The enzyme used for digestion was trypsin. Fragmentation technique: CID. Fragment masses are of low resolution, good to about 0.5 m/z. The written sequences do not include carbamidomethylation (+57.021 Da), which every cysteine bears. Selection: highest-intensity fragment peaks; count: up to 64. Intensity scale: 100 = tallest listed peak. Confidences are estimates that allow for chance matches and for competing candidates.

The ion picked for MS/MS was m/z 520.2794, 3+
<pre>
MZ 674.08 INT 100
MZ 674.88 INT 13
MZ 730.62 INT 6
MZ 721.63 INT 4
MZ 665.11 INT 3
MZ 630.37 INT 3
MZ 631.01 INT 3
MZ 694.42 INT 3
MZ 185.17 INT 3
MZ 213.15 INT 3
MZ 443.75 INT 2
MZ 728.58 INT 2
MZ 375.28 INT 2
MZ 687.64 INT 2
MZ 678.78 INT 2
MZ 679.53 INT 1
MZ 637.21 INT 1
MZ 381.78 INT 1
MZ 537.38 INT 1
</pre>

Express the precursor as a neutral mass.
In daltons, 1557.816, from (m/z − 1.00728) × 3.

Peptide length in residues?
It has 14 residues.

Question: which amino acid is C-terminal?
R = arginine.

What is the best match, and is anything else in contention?
#1 VLSGEEHIGYVISR | secure, 99%

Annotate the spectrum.
694.42: y6, 630.37: y11^2, 674.08: y12^2, 730.62: y13^2, 213.15: b2, 721.63: y13-H2O^2, 185.17: a2

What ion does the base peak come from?
m/z 674.08 is due to y12^2, that is, the last 12 residues (SGEEHIGYVISR), charge 2+.

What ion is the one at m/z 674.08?
The peak at m/z 674.08 belongs to y12^2, i.e. the last 12 residues (SGEEHIGYVISR), charge 2+.